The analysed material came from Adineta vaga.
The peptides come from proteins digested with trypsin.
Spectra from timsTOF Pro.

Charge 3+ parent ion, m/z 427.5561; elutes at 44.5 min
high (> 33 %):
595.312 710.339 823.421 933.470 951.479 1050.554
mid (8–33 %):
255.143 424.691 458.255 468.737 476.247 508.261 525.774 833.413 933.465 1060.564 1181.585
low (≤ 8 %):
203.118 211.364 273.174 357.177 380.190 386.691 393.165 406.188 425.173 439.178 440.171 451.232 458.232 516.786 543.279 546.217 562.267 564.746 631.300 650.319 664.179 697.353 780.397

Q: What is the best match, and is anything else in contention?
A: VMVQIDHWPR
Match confidence: very high
Competing matches: none

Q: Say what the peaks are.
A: 203.118 (a2), 255.143 (y2-NH3), 357.177 (internal-QID), 458.255 (y3), 476.247 (y7^2), 525.774 (y8^2), 595.312 (y4), 710.339 (y5), 823.421 (b7), 933.470 (y7-H2O), 951.479 (y7), 1050.554 (y8), 1181.585 (y9)

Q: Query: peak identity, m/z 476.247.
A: m/z 476.247 corresponds to y7^2, i.e. the last 7 residues (QIDHWPR), charge 2+.

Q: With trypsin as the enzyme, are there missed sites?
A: The peptide contains none.

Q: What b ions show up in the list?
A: b7.

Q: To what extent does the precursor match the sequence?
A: That is an error of -2.4 ppm, since the calculated m/z is 427.5571.